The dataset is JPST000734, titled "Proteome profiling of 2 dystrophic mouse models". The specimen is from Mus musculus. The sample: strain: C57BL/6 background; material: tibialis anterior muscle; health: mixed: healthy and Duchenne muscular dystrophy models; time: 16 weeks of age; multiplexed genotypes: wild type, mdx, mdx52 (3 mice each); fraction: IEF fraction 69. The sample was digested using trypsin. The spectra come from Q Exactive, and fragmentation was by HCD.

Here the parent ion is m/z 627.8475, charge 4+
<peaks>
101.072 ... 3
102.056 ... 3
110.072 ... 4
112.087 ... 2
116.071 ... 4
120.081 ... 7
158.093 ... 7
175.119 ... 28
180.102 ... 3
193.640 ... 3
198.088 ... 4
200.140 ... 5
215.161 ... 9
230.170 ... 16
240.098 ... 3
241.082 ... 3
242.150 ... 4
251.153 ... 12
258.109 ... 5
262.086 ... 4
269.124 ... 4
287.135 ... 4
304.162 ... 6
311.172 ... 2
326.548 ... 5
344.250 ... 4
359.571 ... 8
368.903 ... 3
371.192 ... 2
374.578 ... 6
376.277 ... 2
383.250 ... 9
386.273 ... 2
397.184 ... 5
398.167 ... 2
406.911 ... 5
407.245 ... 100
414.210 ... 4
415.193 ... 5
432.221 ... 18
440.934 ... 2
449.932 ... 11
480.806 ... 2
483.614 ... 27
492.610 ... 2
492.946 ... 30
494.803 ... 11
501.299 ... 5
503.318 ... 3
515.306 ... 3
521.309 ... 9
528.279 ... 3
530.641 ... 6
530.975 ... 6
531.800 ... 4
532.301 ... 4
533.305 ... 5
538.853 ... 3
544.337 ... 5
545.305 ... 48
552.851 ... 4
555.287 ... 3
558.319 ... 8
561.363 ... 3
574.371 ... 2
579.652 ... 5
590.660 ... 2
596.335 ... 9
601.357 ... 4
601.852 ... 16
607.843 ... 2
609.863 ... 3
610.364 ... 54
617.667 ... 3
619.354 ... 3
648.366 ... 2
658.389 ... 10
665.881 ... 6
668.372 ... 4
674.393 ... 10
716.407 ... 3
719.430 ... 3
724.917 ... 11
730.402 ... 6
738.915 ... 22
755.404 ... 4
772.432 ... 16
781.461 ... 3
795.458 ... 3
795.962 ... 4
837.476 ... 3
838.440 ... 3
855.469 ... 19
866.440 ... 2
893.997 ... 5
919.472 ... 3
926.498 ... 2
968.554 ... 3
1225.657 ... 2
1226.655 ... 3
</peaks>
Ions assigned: 175.119 y1 +R; 304.162 y2 +E; 432.221 y3 +Q; 545.305 y4 +I; 658.389 y5 +I; 772.432 y6 +N; 919.472 y7 +M(+15.99); 386.273 b1 +(+229.16)-R; 193.640 b1^2; 501.299 b2 +D; 251.153 b2^2; 648.366 b3 +F; 503.318 b4^2 +K(+229.16); 552.851 b5^2 +V; 368.903 b5^3; 610.364 b6^2 +D; 407.245 b6^3; 674.393 b7^2 +Q; 449.932 b7^3; 738.915 b8^2 +E; 492.946 b8^3; 795.458 b9^2 +I; 530.641 b9^3; 579.652 b10^3 +M(+15.99); 617.667 b11^3 +N; 158.093 y1-17; 287.135 y2-17; 414.210 y3-18; 415.193 y3-17; 528.279 y4-17; 755.404 y6-17; 855.469 y7-64; 968.554 y8-64; 1225.657 y10-64; 242.150 b2-18^2; 494.803 b4-17^2; 544.337 b5-17^2; 601.357 b6-18^2; 601.852 b6-17^2; 665.881 b7-17^2; 730.402 b8-17^2; 240.098 internal-QE-18; 258.109 internal-QE; 262.086 internal-M(+15.99)N; 371.192 internal-QEI; 719.430 internal-DFK(+229.16)V; 101.072 Imm-Q; 102.056 Imm-E; 112.087 Imm-R-17; 120.081 Imm-F; 230.170 cleaved tag; 530.975 b9^3 isotope; 795.962 b9^2 isotope; 1226.655 y10-64 isotope
Suggested sequence: (+229.16)-RDFK(+229.16)VDQEIM(+15.99)NIIQER
Match confidence: high, 99%
Modified residues: a TMT 6/10/11-plex tag on the N-terminus, a TMT 6/10/11-plex tag on K4 and oxidation on M10
Formula: C103[13C]8H184N28[15N]2O33S
Calculated mass: 2507.3572 Da
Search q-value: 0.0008
Protein's organism: Mus musculus